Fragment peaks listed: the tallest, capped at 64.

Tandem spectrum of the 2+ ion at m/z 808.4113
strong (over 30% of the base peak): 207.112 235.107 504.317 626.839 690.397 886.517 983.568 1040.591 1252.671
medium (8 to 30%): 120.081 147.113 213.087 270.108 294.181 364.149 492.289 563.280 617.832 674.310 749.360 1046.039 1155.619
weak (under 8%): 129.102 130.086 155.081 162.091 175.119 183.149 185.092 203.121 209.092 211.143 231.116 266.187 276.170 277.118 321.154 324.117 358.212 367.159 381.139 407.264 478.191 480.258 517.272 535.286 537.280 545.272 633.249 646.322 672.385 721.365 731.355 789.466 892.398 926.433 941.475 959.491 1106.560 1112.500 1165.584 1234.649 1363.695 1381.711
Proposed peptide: SFEPDGPPVWPIFK (prob. 0.99)
Modifications: none
Chemical formula: C80H110N16O20
Mass error: -0.1 ppm
Share of listed intensity explained: 84%
Species: Nezara viridula
Observed mass: 1614.808 Da
Residues whose order the peaks leave open: S1-F2
Fragment assignments:
120.081  imm F
129.102  y1-H2O
130.086  y1-NH3
147.113  y1
155.081  internal-GP
183.149  internal-PI-CO
185.092  internal-PD-CO
207.112  a2
211.143  internal-PI
213.087  internal-PD
235.107  b2
270.108  internal-PDG
276.170  y2-H2O
277.118  internal-FE
294.181  y2
358.212  internal-PIF
364.149  b3
367.159  internal-PDGP
407.264  y3
480.258  internal-PPVW
492.289  y8^2
504.317  y4
563.280  internal-PDGPPV
617.832  y11-H2O^2
626.839  y11^2
633.249  b6
690.397  y5
789.466  y6
886.517  y7
926.433  b9
983.568  y8
1040.591  y9
1112.500  b10
1155.619  y10
1234.649  y11-H2O
1252.671  y11
1363.695  y12-H2O
1381.711  y12

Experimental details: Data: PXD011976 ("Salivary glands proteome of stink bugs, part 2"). Sample from Nezara viridula. Proteins were digested with trypsin. Acquired on Q Exactive Plus.